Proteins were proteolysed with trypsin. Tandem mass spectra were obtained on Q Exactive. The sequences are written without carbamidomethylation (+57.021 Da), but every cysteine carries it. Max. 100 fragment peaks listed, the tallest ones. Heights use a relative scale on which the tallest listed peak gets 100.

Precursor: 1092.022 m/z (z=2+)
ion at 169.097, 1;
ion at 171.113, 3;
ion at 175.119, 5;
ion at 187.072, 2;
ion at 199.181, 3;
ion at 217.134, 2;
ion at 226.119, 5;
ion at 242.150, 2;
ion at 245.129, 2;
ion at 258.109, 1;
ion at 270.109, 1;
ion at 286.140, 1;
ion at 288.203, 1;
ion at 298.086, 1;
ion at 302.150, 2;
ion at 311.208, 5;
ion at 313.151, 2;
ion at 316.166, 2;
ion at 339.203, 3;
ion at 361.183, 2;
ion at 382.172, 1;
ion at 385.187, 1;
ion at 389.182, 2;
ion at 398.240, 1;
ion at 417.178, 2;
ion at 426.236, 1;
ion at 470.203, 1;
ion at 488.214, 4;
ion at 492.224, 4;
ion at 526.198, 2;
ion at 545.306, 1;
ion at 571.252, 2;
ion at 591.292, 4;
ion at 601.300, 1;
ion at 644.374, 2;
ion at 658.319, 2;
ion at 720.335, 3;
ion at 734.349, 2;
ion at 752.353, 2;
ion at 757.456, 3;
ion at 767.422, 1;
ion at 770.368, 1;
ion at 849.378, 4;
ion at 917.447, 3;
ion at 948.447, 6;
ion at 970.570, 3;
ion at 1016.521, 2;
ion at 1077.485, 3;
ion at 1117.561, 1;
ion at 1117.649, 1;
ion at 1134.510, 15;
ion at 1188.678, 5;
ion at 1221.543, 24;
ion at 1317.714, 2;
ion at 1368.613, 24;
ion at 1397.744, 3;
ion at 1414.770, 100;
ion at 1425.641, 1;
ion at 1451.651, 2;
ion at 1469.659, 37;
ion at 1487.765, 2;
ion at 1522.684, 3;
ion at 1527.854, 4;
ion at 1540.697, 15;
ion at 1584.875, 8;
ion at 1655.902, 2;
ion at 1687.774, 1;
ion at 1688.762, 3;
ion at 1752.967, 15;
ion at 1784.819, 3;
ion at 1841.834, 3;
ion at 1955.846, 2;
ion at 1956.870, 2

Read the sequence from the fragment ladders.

The precursor sits at m/z 1092.022 with charge 2+, so the neutral mass is 2182.029 Da.

y series (read from the C-terminus; start 19.018, water plus a proton):
y1 175.119: +156.101 = R
y? 361.183: +186.064 = a gap that could be W, or A + D, or E + G
y? 492.224: +131.041 = M
y? 591.292: +99.068 = V
y? 720.335: +129.043 = E
y? 849.378: +129.043 = E
y? 948.447: +99.069 = V
y? 1077.485: +129.038 = E
y? 1134.510: +57.025 = G
y? 1221.543: +87.033 = S
y? 1368.613: +147.070 = F
y? 1469.659: +101.046 = T
y? 1540.697: +71.038 = A
y? 1687.774: +147.077 = F
y? 1784.819: +97.045 = P
y? 1841.834: +57.015 = G
y? 1956.870: +115.036 = D
From: last y ion; to: whole peptide (MH+); difference: 226.17 = tentatively L/I + L/I

These steps get as far as {226.17}DGPFATFSGEVEEVM{186.064}R, leaving the gaps open.

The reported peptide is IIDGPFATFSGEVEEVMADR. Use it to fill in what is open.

II weighs 226.168, for the gap of 226.17.
AD weighs 186.064, for the gap of 186.064.
The peptide's calculated mass is 2182.025 Da.

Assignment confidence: 0.99
Interpreted peaks: 175.119 is y1 +R, 361.183 is y3 +AD, 492.224 is y4 +M, 591.292 is y5 +V, 720.335 is y6 +E, 849.378 is y7 +E, 948.447 is y8 +V, 1077.485 is y9 +E, 1134.510 is y10 +G, 1221.543 is y11 +S, 1368.613 is y12 +F, 1469.659 is y13 +T, 1540.697 is y14 +A, 1687.774 is y15 +F, 1784.819 is y16 +P, 1841.834 is y17 +G, 1956.870 is y18 +D, 1451.651 is y13-H2O, 1522.684 is y14-H2O, 199.181 is a2, 217.134 is int. PF-CO, 245.129 is int. PF, 270.109 is int. DGP, 286.140 is int. IDG, 302.150 is int. GPF, 316.166 is int. PFA, 417.178 is int. DGPF
Likely interfering peptide: GEASSPAGIPEAFNVLVQELR, charge 2, m/z 1092.58; its peaks: 187.072 is b2, 258.109 is b3, 288.203 is y2, 545.306 is y4, 644.374 is y5, 757.456 is y6, 770.368 is b9, 970.570 is y8, 1188.678 is y10, 1317.714 is y11, 1414.770 is y12, 1527.854 is y13, 1584.875 is y14, 1752.967 is y16